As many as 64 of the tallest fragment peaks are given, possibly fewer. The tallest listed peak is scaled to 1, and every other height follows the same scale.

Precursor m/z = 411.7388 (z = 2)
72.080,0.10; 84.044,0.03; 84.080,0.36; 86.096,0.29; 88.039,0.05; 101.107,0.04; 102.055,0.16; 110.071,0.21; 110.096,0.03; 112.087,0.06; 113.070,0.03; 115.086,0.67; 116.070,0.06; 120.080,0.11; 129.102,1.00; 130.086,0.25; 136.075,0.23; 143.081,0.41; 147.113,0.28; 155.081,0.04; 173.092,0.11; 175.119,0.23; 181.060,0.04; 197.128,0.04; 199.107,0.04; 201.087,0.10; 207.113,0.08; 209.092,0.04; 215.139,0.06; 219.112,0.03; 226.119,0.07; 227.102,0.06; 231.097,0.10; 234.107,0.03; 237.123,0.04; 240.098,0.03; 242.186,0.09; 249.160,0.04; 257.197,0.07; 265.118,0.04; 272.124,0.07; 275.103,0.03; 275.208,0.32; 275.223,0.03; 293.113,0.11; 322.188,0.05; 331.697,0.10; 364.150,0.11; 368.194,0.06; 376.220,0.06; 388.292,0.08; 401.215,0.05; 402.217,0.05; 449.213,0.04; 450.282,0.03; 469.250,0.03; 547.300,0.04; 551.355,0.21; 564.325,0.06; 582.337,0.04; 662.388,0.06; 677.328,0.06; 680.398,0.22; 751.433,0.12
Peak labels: 84.044 Imm-E-H2O, 84.080 Imm-K-NH3, 86.096 Imm-L/I, 101.107 Imm-K, 102.055 Imm-E, 115.086 a2+, 129.102 y1-H2O+, 130.086 y1-NH3+, 136.075 Imm-Y, 143.081 b2+, 147.113 y1+, 173.092 internal-AE-CO, 201.087 internal-AE, 242.186 internal-IK, 257.197 y2-H2O+, 265.118 internal-EY-CO, 272.124 b3+, 275.103 internal-EY-H2O, 275.208 y2+, 293.113 internal-EY, 331.697 y5-H2O++, 364.150 internal-AEY, 376.220 y6++, 388.292 y3+, 551.355 y4+, 662.388 y5-H2O+, 680.398 y5+, 751.433 y6+
Peptide: AAEYIKK
Conf.: confident, 99%
PTMs: none; Molecular formula: C38H63N9O11; Explained intensity: 72%; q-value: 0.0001; Protein match: Succinate--CoA ligase [ADP-forming] subunit alpha (sucD, A0A0H5B3L8); Position in protein: 218-224; Taxon: Prevotella intermedia; Precursor neutral mass: 821.463 Da; Order not fixed by the main ion series: none

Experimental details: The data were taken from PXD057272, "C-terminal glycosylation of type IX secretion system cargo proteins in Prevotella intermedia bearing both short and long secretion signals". Sample: Prevotella intermedia ATCC 25611 = DSM 20706. Sample conditions: strain: ATCC 25611; medium: brain-heart infusion and tryptic soy broth with hemin, vitamin K and cysteine; time: 24 h growth. Enzymatic digestion was performed using trypsin. The experiment used Orbitrap Fusion Lumos as its mass spectrometer.